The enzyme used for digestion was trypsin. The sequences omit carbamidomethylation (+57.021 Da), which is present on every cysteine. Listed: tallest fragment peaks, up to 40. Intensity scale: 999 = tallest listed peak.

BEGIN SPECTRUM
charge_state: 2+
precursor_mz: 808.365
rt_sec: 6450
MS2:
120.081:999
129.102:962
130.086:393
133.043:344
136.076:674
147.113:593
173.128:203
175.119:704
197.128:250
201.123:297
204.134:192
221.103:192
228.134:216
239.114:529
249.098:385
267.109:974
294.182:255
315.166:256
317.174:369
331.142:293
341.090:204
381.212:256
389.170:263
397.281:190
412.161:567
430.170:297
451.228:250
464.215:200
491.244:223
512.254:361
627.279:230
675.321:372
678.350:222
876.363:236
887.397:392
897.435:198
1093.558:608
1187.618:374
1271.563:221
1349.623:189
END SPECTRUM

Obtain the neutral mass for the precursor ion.
Take the m/z, subtract 1.00728, multiply what remains by 2, and you get 1614.715 Da.

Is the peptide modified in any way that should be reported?
The answer is no.

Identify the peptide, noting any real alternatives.
HEYFNANLDMSFK (0.99)

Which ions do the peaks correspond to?
Imm-F at 120.08; y1-H2O at 129.10; y1-NH3 at 130.09; Imm-Y at 136.08; y1 at 147.11; int(NL) at 228.13; a2 at 239.11; b2-H2O at 249.10; b2 at 267.11; y2 at 294.18; y3 at 381.21; b3-H2O at 412.16; b3 at 430.17; y4 at 512.25; y5 at 627.28; b7 at 876.36; y11 at 1349.62

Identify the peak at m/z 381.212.
For m/z 381.212, the assignment is y3: the last 3 residues (SFK), charge 1+.

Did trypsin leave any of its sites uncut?
Count: 0.